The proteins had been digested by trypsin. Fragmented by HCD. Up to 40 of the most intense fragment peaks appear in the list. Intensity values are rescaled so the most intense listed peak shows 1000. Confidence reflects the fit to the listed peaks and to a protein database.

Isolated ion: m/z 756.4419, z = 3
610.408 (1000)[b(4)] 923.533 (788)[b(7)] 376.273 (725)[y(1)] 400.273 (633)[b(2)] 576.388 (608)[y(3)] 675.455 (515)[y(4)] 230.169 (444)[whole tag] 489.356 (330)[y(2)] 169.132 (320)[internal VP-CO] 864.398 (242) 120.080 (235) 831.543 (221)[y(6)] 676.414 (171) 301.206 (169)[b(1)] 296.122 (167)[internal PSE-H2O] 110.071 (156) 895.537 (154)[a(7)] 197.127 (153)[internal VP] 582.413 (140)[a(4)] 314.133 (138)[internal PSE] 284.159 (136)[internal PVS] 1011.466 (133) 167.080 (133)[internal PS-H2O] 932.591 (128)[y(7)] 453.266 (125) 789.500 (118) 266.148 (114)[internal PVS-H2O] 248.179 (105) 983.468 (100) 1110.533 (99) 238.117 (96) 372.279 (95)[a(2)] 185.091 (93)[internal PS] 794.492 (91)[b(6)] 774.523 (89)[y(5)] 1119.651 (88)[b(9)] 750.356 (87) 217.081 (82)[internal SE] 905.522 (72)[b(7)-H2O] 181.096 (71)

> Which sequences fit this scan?
  [TMT6plex]-AVPLPSEPVSETGVVSIK[TMT6plex] 99%

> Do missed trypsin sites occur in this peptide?
No, none.